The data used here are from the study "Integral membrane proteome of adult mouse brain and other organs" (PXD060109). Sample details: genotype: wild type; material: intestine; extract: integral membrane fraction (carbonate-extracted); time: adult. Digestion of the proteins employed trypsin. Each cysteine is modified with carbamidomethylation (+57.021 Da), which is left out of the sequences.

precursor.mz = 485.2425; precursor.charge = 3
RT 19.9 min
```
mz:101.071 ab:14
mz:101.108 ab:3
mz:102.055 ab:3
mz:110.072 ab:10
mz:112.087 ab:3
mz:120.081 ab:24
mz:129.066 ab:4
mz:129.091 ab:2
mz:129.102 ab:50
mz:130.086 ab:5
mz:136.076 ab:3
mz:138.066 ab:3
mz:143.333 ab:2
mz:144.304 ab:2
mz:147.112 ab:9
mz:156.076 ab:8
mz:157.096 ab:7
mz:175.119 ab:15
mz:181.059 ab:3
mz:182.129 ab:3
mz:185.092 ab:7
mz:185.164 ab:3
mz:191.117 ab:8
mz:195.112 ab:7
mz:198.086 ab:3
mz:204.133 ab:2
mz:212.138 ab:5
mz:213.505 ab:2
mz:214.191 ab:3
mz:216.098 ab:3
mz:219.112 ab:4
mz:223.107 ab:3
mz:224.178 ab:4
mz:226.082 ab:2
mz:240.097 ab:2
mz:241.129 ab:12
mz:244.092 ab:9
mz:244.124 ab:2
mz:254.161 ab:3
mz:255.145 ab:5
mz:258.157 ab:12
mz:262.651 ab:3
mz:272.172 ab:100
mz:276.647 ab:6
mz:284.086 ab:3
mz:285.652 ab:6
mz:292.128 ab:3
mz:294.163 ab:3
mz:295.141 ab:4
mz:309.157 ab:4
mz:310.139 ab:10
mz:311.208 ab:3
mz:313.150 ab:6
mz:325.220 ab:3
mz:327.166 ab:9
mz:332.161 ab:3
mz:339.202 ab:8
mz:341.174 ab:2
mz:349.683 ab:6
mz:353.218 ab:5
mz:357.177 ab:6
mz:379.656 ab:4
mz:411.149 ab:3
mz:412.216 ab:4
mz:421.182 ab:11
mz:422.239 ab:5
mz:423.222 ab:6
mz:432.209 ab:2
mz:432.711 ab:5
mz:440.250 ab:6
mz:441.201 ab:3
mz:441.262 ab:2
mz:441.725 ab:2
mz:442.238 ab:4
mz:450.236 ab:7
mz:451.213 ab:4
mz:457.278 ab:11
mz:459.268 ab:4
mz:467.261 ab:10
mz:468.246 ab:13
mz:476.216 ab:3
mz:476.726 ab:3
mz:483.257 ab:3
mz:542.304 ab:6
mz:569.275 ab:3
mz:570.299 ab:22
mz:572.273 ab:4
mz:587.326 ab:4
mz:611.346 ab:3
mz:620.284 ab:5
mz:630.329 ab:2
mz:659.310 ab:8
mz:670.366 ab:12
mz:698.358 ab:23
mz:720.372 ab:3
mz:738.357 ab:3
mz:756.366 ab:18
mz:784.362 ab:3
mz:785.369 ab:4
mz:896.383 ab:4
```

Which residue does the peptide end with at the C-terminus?
It is arginine (R).

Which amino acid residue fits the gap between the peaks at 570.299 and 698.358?
The gap equals 128.059 and corresponds to glutamine (Q), which has a residue mass of 128.059.

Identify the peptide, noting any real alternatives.
TRPSQQPSQGDPR, almost certain, 99%

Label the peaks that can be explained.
[(175.119, "y1"), (272.172, "y2"), (572.273, "y5"), (659.310, "y6"), (756.366, "y7"), (258.157, "b2"), (442.238, "b4"), (570.299, "b5"), (285.652, "b5(2+)"), (698.358, "b6"), (349.683, "b6(2+)"), (441.725, "b8(2+)"), (254.161, "y2-H2O"), (255.145, "y2-NH3"), (738.357, "y7-H2O"), (241.129, "b2-NH3"), (276.647, "b5-H2O(2+)"), (542.304, "a5"), (670.366, "a6"), (295.141, "PSQ-H2O internal"), (313.150, "PSQ internal"), (101.071, "imm(Q)"), (112.087, "imm(R-NH3)")]

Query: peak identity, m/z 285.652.
Peak at m/z 285.652, assigned b5(2+): the first 5 residues (TRPSQ), charge 2+.

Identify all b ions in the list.
b2, b4, b5, b6 and b8.